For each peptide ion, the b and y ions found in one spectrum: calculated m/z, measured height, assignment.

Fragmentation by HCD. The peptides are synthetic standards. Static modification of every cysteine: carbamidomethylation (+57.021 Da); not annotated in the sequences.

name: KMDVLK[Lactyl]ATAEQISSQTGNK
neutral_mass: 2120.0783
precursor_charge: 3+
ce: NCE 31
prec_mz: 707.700
mz_array: [1287.661,1162.570,1159.603,1091.533,1030.560,987.994,962.490,959.523,858.475,851.938,834.432,787.438,744.392,721.348,700.876,667.831,634.315,587.322,580.305,547.283,474.238,429.741,417.719,394.223,361.177,318.177,260.143,147.113]
intensity_array: [11,3,6,4,10,3,18,6,20,3,40,20,1,100,2,1,18,6,8,8,3,1,2,18,2,10,3,37]
ion: ["b11","y11","b10","y10","b9","b18^2+","y9","b8","b7","b15^2+","y8","b6","b13^2+","y7","b12^2+","y13^2+","y6","b5","b10^2+","y5","b4","b7^2+","y8^2+","b6^2+","y7^2+","y3","b2","y1"]

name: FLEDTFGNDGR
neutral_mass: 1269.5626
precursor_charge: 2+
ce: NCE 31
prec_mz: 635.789
mz_array: [1123.501,1010.417,881.375,766.348,665.300,518.232,505.229,390.202,347.167,261.160,232.140,175.119]
intensity_array: [19,100,69,85,41,56,8,14,4,79,45,67]
ion: ["y10","y9","y8","y7","y6","y5","b4","b3","y3","b2","y2","y1"]

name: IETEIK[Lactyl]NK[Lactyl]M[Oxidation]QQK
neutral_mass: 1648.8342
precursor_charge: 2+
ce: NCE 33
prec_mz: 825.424
mz_array: [1536.757,1407.715,1306.667,1177.625,1100.583,1064.541,864.424,786.424,752.372,750.381,704.361,589.316,586.308,550.265,532.774,473.224,403.230,344.182,275.171,243.134,147.113]
intensity_array: [2,19,13,35,4,91,86,2,2,31,4,6,5,41,9,35,18,46,12,100,24]
ion: ["y11","y10","y9","y8","b8","y7","y6","b6","b11^2+","y5","y10^2+","y8^2+","b5","y4","y7^2+","b4","y3","b3","y2","b2","y1"]

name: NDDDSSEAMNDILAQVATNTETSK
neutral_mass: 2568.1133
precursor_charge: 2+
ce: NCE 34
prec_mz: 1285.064
mz_array: [1604.813,1490.770,1375.743,1262.659,1149.575,1078.537,950.479,851.411,834.275,780.373,679.326,565.283,547.163,464.235,460.131,345.104,335.193,234.145,230.077,147.113]
intensity_array: [11,13,17,50,50,28,46,100,12,65,43,24,14,11,28,22,35,13,33,36]
ion: ["y15","y14","y13","y12","y11","y10","y9","y8","b8","y7","y6","y5","b5","y4","b4","b3","y3","y2","b2","y1"]

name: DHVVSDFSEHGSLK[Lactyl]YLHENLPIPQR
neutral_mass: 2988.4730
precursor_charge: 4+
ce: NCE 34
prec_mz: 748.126
mz_array: [1379.743,1270.132,1216.680,1103.596,1095.569,1016.432,987.531,966.537,919.002,913.136,890.491,887.408,887.389,880.114,847.091,837.494,818.080,805.876,800.357,794.045,790.433,779.738,723.451,718.336,705.818,658.690,653.289,649.276,610.367,552.301,513.314,451.230,400.230,352.162,253.093,226.119,175.119]
intensity_array: [6,4,5,21,6,2,7,28,13,5,4,6,6,16,13,25,2,6,3,2,2,6,9,4,3,6,4,3,53,9,3,6,22,48,100,5,27]
ion: ["y11","y21^2+","y10","y9","y18^2+","b9","y16^2+","y8","y15^2+","y23^3+","y14^2+","b15^2+","b8","y22^3+","y21^3+","y7","y20^3+","b14^2+","b7","b20^3+","y12^2+","y19^3+","y6","b18^3+","b13^2+","y16^3+","b6","b12^2+","y5","y9^2+","y4","b4","y3","b3","b2","b4^2+","y1"]

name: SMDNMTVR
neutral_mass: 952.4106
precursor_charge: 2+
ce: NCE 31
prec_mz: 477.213
mz_array: [866.386,779.306,735.345,680.238,620.318,579.190,506.276,448.150,433.697,375.235,334.107,274.187,219.080,175.119]
intensity_array: [4,1,100,1,30,1,12,3,1,15,5,58,21,43]
ion: ["y7","b7","y6","b6","y5","b5","y4","b4","y7^2+","y3","b3","y2","b2","y1"]

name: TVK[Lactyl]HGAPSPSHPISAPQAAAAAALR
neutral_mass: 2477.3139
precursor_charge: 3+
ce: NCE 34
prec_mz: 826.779
mz_array: [1307.743,1210.690,1171.585,1152.608,1139.606,1097.606,1039.548,1034.526,1010.574,971.019,942.508,939.537,906.989,850.442,842.484,814.947,770.399,734.881,714.426,691.365,666.357,654.375,643.389,634.823,595.320,586.296,572.352,538.298,470.272,401.239,359.240,201.123,175.119]
intensity_array: [86,13,22,3,6,59,21,11,25,29,5,100,20,6,7,5,4,5,14,5,31,12,12,3,12,12,6,10,13,13,2,6,32]
ion: ["y14","y13","b11","b24^2+","y23^2+","y12","y22^2+","b10","y11","y21^2+","y20^2+","y10","y19^2+","b8","y9","y17^2+","b15^2+","b14^2+","y8","b13^2+","b6","y14^2+","y7","b12^2+","b5","b11^2+","y6","b4","y10^2+","b3","y3","b2","y1"]

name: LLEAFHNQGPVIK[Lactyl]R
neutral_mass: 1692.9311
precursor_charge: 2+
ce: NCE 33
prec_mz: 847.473
mz_array: [1519.827,1467.770,1338.728,1319.711,1267.691,1206.627,1120.622,1010.505,983.563,953.484,869.520,825.425,790.931,741.462,734.389,711.382,684.440,669.867,634.349,560.815,488.319,427.255,375.235,356.218,227.175,175.119]
intensity_array: [6,16,20,6,31,6,76,8,100,9,42,15,14,52,20,16,19,19,17,52,15,15,21,28,49,38]
ion: ["b13","y12","y11","b12","y10","b11","y9","b9","y8","b8","y7","b7","y13^2+","y6","y12^2+","b6","y5","y11^2+","y10^2+","y9^2+","y3","b4","y2","b3","b2","y1"]

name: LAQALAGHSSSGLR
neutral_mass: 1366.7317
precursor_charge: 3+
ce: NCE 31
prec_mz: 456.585
mz_array: [1055.559,984.522,871.438,800.401,743.379,627.831,606.321,592.313,528.283,519.289,497.308,492.765,436.223,432.257,400.704,384.224,372.193,313.187,303.664,185.128,175.119]
intensity_array: [17,20,64,68,34,52,90,42,99,43,2,74,96,8,58,21,50,35,1,100,48]
ion: ["y11","y10","y9","y8","y7","y13^2+","y6","y12^2+","y11^2+","y5","b5","y10^2+","y9^2+","y4","y8^2+","b4","y7^2+","b3","y6^2+","b2","y1"]

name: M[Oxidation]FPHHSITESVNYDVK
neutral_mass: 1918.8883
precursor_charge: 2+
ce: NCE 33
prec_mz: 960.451
mz_array: [1674.722,1625.792,1528.739,1396.631,1391.680,1282.589,1254.621,1183.520,1167.589,1096.488,1054.505,967.445,953.457,886.934,866.398,837.865,824.415,813.400,764.873,753.314,737.383,698.819,696.344,666.282,638.314,592.264,548.748,529.223,524.271,392.164,361.208,295.111,246.181,147.113]
intensity_array: [9,8,9,10,46,12,55,19,18,19,18,5,7,7,16,14,18,55,7,15,8,13,17,21,28,37,10,17,21,9,30,12,100,48]
ion: ["b14","y14","y13","b12","y12","b11","y11","b10","y10","b9","y9","b8","y8","y15^2+","b7","b14^2+","y7","y14^2+","y13^2+","b6","y6","b12^2+","y12^2+","b5","y5","b10^2+","b9^2+","b4","y4","b3","y3","b2","y2","y1"]

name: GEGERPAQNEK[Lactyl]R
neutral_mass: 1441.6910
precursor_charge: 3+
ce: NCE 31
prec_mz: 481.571
mz_array: [939.428,914.469,825.385,817.416,746.379,697.326,628.821,626.289,618.321,600.310,535.789,529.237,504.278,470.218,457.738,413.196,375.235,373.693,349.167,313.648,244.093,188.121,187.071,175.119]
intensity_array: [1,11,5,1,6,7,89,1,29,8,9,5,13,13,6,1,38,1,6,1,6,1,100,33]
ion: ["b9","y7","b8","y6","y5","b7","y10^2+","b6","y4","y9^2+","y8^2+","b5","y3","b9^2+","y7^2+","b8^2+","y2","y5^2+","b7^2+","b6^2+","b3","y2^2+","b2","y1"]

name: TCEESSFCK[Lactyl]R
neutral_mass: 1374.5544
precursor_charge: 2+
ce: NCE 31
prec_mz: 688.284
mz_array: [1114.483,391.128,375.235,175.119]
intensity_array: [1,3,30,100]
ion: ["y8","b3","y2","y1"]

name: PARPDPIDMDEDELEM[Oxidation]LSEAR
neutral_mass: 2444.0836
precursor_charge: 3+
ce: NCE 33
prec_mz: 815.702
mz_array: [1481.621,1352.579,1237.552,1208.546,1108.509,1093.519,993.482,964.477,862.442,851.393,747.415,741.314,722.350,676.793,634.331,619.280,575.315,554.758,537.278,462.231,431.725,426.200,375.199,325.198,317.669,269.143,246.156,175.119,169.097]
intensity_array: [15,18,13,12,35,12,16,26,73,54,27,14,43,15,20,9,44,15,100,72,40,9,21,20,13,15,47,67,10]
ion: ["b13","b12","b11","y10","b10","y9","b9","y8","b8","y7","b7","b13^2+","y6","b12^2+","b6","b11^2+","y5","b10^2+","b5","y4","b8^2+","y7^2+","y3","b3","b6^2+","b5^2+","y2","y1","b2"]